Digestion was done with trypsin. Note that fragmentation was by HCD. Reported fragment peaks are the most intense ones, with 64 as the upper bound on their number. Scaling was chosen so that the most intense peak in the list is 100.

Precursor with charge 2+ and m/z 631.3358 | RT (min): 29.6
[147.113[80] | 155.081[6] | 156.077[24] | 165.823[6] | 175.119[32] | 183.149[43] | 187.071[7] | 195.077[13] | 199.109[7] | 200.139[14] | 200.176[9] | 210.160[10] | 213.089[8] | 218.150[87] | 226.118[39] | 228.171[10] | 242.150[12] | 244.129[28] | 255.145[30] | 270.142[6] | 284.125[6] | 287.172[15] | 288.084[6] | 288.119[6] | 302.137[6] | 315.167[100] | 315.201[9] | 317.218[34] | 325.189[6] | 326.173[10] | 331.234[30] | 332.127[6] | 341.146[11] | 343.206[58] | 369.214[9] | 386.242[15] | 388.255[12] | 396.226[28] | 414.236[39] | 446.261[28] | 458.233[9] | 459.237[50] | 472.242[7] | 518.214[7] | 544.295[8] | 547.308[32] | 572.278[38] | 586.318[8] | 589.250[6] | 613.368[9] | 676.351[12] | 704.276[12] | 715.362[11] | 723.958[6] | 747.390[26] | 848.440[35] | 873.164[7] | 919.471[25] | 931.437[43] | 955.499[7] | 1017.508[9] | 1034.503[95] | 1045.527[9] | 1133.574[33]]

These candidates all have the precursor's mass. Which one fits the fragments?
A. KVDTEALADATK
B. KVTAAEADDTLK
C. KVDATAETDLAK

Chosen: C (KVDATAETDLAK). Matching b and y ions: 6 for A, 4 for B and 16 for C.

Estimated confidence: 99%
Peak assignments: y1 = 147.113, y2 = 218.150, y3 = 331.234, y4 = 446.261, y5 = 547.308, y6 = 676.351, y7 = 747.390, y8 = 848.440, y9 = 919.471, y10 = 1034.503, y11 = 1133.574, b2 = 228.171, b4 = 414.236, b6 = 586.318, b7 = 715.362, b9 = 931.437, y2-H2O = 200.139, b2-H2O = 210.160, b3-H2O = 325.189, b3-NH3 = 326.173, b4-H2O = 396.226, a2 = 200.176, a3 = 315.201, a4 = 386.242, int(DA) = 187.071, int(ATA-H2O) = 226.118, int(ATA) = 244.129, int(TAE-H2O) = 284.125, int(DAT) = 288.119, int(TAE) = 302.137